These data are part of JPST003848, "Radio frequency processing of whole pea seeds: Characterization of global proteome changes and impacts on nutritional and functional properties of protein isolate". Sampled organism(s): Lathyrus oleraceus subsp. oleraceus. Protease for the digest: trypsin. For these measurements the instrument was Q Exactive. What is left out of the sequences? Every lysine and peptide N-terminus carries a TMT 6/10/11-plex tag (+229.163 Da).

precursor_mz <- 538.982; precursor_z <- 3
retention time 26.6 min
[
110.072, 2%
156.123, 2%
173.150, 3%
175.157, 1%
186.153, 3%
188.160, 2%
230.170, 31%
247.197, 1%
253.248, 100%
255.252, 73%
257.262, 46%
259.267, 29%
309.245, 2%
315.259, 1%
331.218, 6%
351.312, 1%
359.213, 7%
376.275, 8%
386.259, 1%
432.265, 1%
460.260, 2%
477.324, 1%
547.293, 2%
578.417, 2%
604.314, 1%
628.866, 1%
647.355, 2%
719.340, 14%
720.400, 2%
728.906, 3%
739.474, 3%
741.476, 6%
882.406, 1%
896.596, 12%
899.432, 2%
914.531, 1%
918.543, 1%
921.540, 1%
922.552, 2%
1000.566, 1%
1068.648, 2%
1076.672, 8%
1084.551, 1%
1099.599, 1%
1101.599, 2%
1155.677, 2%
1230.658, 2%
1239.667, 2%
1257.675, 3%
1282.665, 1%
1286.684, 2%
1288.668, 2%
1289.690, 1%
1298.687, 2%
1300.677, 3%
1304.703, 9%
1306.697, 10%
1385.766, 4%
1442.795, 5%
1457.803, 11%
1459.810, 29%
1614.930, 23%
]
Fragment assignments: {"376.275": "y(1) +K", "896.596": "y(3) +YK", "1068.648": "y(5) +GD", "1155.677": "y(6) +S", "628.866": "y(7)++ +T", "359.213": "b(1) +E", "460.260": "b(2) +T", "547.293": "b(3) +S", "604.314": "b(4) +G", "719.340": "b(5) +D", "882.406": "b(6) +Y", "1239.667": "b(7) +K", "331.218": "a(1)", "432.265": "a(2)", "1614.930": "p", "230.170": "whole tag"}
First choice: ETSGDYKK
Confidence in the match: 0.90
PTMs: only the fixed ones
Calculated monoisotopic mass: 1613.9233 Da
Backbone bonds with an ion: 7 of 7
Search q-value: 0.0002
Neutral mass: 1613.924 Da